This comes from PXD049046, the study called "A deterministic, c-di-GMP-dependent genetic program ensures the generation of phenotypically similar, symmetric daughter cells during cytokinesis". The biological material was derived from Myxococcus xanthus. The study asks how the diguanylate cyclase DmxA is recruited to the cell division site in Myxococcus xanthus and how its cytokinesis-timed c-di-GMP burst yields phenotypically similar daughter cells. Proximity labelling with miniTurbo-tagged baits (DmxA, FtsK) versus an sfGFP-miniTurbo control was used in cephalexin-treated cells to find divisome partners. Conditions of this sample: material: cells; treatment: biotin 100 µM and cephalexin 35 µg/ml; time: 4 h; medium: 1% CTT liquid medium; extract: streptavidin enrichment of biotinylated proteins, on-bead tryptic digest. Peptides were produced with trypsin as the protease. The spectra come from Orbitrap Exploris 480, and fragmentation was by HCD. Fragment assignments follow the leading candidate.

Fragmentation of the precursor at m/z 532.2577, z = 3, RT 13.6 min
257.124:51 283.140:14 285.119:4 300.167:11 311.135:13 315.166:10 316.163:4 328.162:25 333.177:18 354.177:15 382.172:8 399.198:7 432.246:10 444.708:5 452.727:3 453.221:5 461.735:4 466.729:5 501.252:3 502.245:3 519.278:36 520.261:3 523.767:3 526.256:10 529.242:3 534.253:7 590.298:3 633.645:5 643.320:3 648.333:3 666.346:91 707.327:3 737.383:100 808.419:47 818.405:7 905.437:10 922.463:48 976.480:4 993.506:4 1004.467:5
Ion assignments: 354.177 y6-H2O^2, 526.256 prec-H2O^3, 590.298 y11^2
Ranked matches:
#1 QGTERPGSGC[+57.0215]FLGTK (60%)
#2 something else (40%)
Neutral mass: 1593.751 Da
Probable second peptide in the scan: AANAAFSVEGK [z=2] - 257.124 b3, 328.162 b4, 333.177 y3, 399.198 b5, 432.246 y4, 519.278 y5, 666.346 y6, 737.383 y7, 808.419 y8, 922.463 y9, 993.506 y10